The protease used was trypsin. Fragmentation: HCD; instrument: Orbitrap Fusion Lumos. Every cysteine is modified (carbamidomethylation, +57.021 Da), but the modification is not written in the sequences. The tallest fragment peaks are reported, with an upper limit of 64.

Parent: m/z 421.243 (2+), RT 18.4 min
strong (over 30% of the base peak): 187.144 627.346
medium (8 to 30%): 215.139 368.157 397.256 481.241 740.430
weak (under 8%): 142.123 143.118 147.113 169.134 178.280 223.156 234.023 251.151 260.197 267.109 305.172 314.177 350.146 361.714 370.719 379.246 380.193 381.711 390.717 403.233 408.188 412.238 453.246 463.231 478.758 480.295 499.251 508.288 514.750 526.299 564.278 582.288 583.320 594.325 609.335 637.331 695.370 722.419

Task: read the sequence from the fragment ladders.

Precursor neutral mass is 840.471 Da (m/z 421.243, charge state 2+).

y ladder as read from the C-terminus, with water plus a proton (19.018) as the base:
y1 147.113: +128.095 = K
y2 260.197: +113.084 = L/I
y3 397.256: +137.059 = H
y4 526.299: +129.043 = E
y5 627.346: +101.047 = T
y6 740.430: +113.084 = L/I
Last y ion to MH+: 101.05 = T

b ladder (N-terminus first), start = proton (1.007):
b2 215.139: +214.132 = possibly L/I + T (order not shown)
b(n) 582.288: +367.149 = unidentified residues
b(n) 695.370: +113.082 = L/I
Step from the last b ion to MH+ less water: 128.10 = K

The peptide TLTEHLK is the match, with a theoretical mass of 840.471 Da. The mass differences alone cannot distinguish L from I.

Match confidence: 99%
Labelled peaks:
147.113: y1
187.144: a2
215.139: b2
223.156: int. HL-28
251.151: int. HL
260.197: y2
267.109: int. EH
305.172: y5-18^2
314.177: y5^2
350.146: int. TEH-18
361.714: y6-18^2
368.157: int. TEH
370.719: y6^2
379.246: y3-18
380.193: int. EHL
397.256: y3
412.238: precursor-18^2
481.241: int. LTEH
508.288: y4-18
526.299: y4
564.278: b5-18
582.288: b5
609.335: y5-18
627.346: y5
695.370: b6
722.419: y6-18
740.430: y6